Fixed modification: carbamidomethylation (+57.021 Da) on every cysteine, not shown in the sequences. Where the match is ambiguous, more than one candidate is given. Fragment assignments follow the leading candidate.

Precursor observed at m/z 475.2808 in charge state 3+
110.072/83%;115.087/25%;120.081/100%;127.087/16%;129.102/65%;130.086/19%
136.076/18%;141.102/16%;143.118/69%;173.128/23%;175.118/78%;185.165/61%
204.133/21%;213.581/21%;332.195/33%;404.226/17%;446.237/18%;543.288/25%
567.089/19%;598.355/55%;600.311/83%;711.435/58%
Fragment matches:
204.13,y2
332.20,y4
446.24,y5
543.29,y6
600.31,y7
598.36,b6
711.44,b7
129.10,y1-H2O
130.09,y1-NH3
Rank 1: KGELIGIIGPNGAGK (prob. 99%)
Modified residues: none; Calculated mass: 1422.8195 Da; Error: +0.8 ppm; Share of listed intensity explained: 41%; Bond coverage: 7 of 14; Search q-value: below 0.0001; Residues whose order the peaks leave open: K1-G6, G12-A13, G14-K15

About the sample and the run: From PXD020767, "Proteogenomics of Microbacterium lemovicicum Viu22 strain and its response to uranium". The sample was sourced from Microbacterium sp. LEw-1055. Experimental condition: strain: Viu22. The enzyme used for digestion was trypsin. What were the spectra measured on? Q Exactive HF.